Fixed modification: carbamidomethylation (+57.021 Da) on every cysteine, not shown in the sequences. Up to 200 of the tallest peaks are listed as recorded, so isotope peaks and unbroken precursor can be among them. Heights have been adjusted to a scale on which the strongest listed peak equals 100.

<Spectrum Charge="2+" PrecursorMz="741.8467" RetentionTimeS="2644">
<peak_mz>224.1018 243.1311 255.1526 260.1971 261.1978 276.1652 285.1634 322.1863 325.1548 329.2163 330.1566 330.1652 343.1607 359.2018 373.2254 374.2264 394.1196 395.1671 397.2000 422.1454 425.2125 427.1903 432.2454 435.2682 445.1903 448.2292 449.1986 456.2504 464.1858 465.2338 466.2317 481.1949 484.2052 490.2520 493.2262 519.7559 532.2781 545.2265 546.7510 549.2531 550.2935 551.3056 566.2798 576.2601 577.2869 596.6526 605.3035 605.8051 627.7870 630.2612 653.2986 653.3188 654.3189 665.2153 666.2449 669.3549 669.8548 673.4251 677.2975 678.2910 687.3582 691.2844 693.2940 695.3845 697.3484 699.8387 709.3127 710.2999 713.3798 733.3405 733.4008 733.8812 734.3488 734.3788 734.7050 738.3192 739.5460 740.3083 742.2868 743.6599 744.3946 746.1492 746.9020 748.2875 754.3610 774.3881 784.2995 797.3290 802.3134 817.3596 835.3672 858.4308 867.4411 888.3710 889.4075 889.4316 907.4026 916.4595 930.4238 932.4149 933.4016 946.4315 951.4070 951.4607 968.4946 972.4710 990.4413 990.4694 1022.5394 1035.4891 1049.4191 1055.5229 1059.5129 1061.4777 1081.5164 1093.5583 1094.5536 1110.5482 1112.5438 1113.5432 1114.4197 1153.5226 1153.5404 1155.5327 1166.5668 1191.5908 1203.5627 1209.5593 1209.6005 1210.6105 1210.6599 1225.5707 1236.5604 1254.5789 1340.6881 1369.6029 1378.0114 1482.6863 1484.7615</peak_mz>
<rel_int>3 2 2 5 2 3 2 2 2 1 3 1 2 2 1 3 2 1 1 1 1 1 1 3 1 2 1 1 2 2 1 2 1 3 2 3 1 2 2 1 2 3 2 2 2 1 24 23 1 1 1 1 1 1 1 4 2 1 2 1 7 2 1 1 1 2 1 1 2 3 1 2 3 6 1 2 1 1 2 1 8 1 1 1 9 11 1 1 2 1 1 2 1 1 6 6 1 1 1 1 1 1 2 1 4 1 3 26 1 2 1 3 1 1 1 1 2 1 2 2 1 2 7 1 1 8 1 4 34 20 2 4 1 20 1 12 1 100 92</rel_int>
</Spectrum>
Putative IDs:
- IDTYTDSHDIFR: firm
Modifications: none
Chemical formula: C65H95N17O23
Calculated monoisotopic mass: 1481.6787 Da
Mass error: +0.1 ppm
Matched intensity: 35%
Bond coverage: 10 of 11
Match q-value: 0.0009
Protein: Acyl carrier protein phosphodiesterase (SAMN05444388_11429, A0A1M5UK53)
Organism: Flavobacterium johnsoniae
Precursor neutral mass: 1481.679 Da
Peptide ends: one end was not made by the enzyme
What each peak is:
322.1863	y2
435.2682	y3
550.2935	y4
687.3582	y5
774.3881	y6
889.4075	y7
990.4694	y8
1153.5226	y9
1254.5789	y10
627.7870	y10^2+
1369.6029	y11
330.1652	b3
493.2262	b4
709.3127	b6
933.4016	b8
532.2781	y4-18
669.3549	y5-18
972.4710	y8-18
1236.5604	y10-18
576.2601	b5-18
691.2844	b6-18
465.2338	a4
733.3405	precursor-17^2+
1482.6863	precursor
481.1949	int(DTYT)

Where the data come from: Origin (species): Flavobacterium johnsoniae. Sample conditions: medium: CYE medium. The protease here was trypsin. Analysis was carried out on timsTOF Pro.